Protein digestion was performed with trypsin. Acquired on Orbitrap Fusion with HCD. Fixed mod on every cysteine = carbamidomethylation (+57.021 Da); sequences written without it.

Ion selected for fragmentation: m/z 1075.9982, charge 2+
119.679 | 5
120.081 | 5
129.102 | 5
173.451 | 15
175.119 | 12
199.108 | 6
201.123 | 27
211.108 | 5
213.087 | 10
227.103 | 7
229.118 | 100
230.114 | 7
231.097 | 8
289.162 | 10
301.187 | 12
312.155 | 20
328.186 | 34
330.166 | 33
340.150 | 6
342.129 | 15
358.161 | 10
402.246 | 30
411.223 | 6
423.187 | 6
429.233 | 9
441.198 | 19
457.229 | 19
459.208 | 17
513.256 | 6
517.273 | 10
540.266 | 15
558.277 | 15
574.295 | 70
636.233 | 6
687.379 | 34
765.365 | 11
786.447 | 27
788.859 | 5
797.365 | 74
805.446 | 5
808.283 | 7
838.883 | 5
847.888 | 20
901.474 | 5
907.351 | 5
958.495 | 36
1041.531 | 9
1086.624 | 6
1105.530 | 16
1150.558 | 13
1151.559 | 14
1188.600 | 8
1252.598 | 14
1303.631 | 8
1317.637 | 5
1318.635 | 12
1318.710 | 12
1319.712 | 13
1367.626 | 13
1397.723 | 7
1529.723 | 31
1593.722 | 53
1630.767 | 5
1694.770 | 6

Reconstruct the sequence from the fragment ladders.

Taking the precursor at m/z 1075.9982 with its charge of 2+, we get a neutral mass of 2149.982 Da.

The y ladder begins at 19.018 (water plus a proton) and is read from the C-terminus:
y1 175.119: +156.101 = R
y2 289.162: +114.043 = N
y3 402.246: +113.084 = L/I
y4 517.273: +115.027 = D
y5 574.295: +57.022 = G
y6 687.379: +113.084 = L/I
y7 786.447: +99.068 = V
y8 901.474: +115.027 = D
y9 958.495: +57.021 = G
y10 1105.530: +147.035 = M(+15.99)
y11 1252.598: +147.068 = F
y12 1367.626: +115.028 = D
y14 1593.722: +226.096 = maybe E + P; order not shown
y15 1694.770: +101.048 = T
Last y ion to whole peptide (MH+): 456.22 = a stretch of undetermined residues

b ions read from the N-terminal end; the starting point is a proton (1.007):
b2 229.118: +228.111 = maybe D + L/I, or E + V, or M + P; order not shown
b3 328.186: +99.068 = V
b4 457.229: +129.043 = E
b5 558.277: +101.048 = T

Combined: [228.111 Da]VET[226.096 Da]DFM[Oxidation]GDVLGDLNR. These steps give only the mass of each gap. Any L could be I.

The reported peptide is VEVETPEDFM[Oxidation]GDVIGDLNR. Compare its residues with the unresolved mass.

VE weighs 228.111, for the gap of 228.111.
PE weighs 226.095, for the gap of 226.096.
The whole peptide comes to 2149.984 Da, against 2149.982 measured.

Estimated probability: 99%
Peaks accounted for: 120.081 [immonium F], 175.119 [y1], 199.108 [int TP], 201.123 [a2], 211.108 [b2-H2O], 213.087 [int ET-H2O], 227.103 [int PE], 229.118 [b2], 231.097 [int ET], 289.162 [y2], 312.155 [int VET-H2O], 328.186 [b3], 330.166 [int VET], 340.150 [int EVE-H2O], 342.129 [int PED], 358.161 [int EVE], 402.246 [y3], 429.233 [a4], 457.229 [b4], 459.208 [int EVET], 517.273 [y4], 540.266 [b5-H2O], 558.277 [b5], 574.295 [y5], 636.233 [int PEDFM[Oxidation]], 687.379 [y6], 765.365 [y14-CH4SO²⁺], 786.447 [y7], 797.365 [y14²⁺], 838.883 [y15-H2O²⁺], 847.888 [y15²⁺], 901.474 [y8], 958.495 [y9], 1041.531 [y10-CH4SO], 1105.530 [y10], 1188.600 [y11-CH4SO], 1252.598 [y11], 1303.631 [y12-CH4SO], 1367.626 [y12], 1529.723 [y14-CH4SO], 1593.722 [y14], 1630.767 [y15-CH4SO], 1694.770 [y15]